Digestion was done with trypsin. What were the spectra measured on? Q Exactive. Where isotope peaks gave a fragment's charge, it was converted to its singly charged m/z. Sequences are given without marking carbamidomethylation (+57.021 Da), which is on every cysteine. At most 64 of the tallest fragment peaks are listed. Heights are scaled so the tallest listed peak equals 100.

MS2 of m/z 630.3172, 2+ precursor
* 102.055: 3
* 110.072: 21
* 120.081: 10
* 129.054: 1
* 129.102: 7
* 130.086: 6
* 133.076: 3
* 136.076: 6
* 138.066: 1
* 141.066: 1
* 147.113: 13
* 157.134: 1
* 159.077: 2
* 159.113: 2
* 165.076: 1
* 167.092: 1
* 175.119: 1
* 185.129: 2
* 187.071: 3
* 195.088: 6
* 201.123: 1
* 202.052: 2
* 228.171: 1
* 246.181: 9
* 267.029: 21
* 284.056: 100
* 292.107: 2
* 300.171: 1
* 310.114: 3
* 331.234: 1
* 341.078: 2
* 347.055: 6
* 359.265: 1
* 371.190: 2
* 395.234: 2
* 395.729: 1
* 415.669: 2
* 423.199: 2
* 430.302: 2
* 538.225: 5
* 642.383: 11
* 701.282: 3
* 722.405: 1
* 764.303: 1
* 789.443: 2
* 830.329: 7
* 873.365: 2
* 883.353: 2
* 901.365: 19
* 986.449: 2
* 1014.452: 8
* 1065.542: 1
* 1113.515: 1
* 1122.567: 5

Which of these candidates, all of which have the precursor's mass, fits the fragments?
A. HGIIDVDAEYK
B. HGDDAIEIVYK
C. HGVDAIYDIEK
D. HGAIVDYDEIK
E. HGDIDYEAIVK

Best fit: E

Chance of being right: 99%
Annotated peaks:
m/z 102.055: Imm-E
m/z 110.072: Imm-H
m/z 129.102: y1-H2O
m/z 130.086: y1-NH3
m/z 136.076: Imm-Y
m/z 147.113: y1
m/z 167.092: a2
m/z 195.088: b2
m/z 228.171: y2-H2O
m/z 246.181: y2
m/z 292.107: b3-H2O
m/z 310.114: b3
m/z 359.265: y3
m/z 415.669: b7++
m/z 423.199: b4
m/z 430.302: y4
m/z 538.225: b5
m/z 701.282: b6
m/z 722.405: y6
m/z 830.329: b7
m/z 883.353: b8-H2O
m/z 901.365: b8
m/z 1014.452: b9
m/z 1065.542: y9
m/z 1113.515: b10
m/z 1122.567: y10